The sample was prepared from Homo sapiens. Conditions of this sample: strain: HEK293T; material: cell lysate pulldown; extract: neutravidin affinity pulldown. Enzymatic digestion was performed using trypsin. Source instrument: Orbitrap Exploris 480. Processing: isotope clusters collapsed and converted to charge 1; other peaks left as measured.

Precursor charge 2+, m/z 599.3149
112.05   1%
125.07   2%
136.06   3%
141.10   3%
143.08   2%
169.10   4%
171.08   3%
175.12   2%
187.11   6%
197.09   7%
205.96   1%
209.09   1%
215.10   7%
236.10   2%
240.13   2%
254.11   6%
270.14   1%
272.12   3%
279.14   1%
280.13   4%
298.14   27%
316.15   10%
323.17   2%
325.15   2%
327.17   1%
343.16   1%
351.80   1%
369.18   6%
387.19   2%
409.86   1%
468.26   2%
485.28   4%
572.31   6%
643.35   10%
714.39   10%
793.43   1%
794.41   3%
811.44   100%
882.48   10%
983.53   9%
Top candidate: [+26.0157]-TSTAPAASPNVR, probable
PTMs: an acetaldehyde adduct on the N-terminus
Precursor error: +0.2 ppm
Matched intensity: 87%
Bonds covered: 8 of 11
Observed mass: 1196.615 Da
Fragment annotation:
112.05   1% = none
125.07   2% = none
136.06   3% = none
141.10   3% = internal AP-CO
143.08   2% = internal AA
169.10   4% = internal AP
171.08   3% = none
175.12   2% = y1
187.11   6% = a2
197.09   7% = b2-H2O
205.96   1% = none
209.09   1% = none
215.10   7% = b2
236.10   2% = none
240.13   2% = internal APA
254.11   6% = none
270.14   1% = internal TAP
272.12   3% = none
279.14   1% = none
280.13   4% = none
298.14   27% = b3-H2O
316.15   10% = b3
323.17   2% = none
325.15   2% = none
327.17   1% = internal PAAS
343.16   1% = none
351.80   1% = none
369.18   6% = b4-H2O
387.19   2% = b4
409.86   1% = none
468.26   2% = y4-NH3
485.28   4% = y4
572.31   6% = y5
643.35   10% = y6
714.39   10% = y7
793.43   1% = y8-H2O
794.41   3% = y8-NH3
811.44   100% = y8
882.48   10% = y9
983.53   9% = y10